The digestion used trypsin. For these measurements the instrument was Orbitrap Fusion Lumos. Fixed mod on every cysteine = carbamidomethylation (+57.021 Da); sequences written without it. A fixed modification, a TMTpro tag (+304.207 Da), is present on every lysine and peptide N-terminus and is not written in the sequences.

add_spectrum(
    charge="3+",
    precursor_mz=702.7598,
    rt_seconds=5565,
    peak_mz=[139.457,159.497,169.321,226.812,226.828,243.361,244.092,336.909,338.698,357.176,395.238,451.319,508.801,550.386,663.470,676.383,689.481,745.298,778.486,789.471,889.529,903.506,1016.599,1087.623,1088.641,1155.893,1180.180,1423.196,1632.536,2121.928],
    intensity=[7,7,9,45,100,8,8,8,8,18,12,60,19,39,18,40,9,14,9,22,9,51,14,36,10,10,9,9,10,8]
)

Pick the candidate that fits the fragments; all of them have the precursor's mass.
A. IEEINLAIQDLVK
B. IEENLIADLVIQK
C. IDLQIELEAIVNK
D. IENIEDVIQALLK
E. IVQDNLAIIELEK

IEEINLAIQDLVK, option A. b and y ions with a match: 9 for A, 5 for B, 2 for C, 2 for D and 1 for E.

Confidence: near certain
Identified fragments: 451.319 [y1 +K], 550.386 [y2 +V], 663.470 [y3 +L], 778.486 [y4 +D], 676.383 [b3 +IEE], 789.471 [b4 +I], 903.506 [b5 +N], 1016.599 [b6 +L], 1087.623 [b7 +A], 889.529 [y5-NH3], 244.092 [internal QD], 357.176 [internal EIN]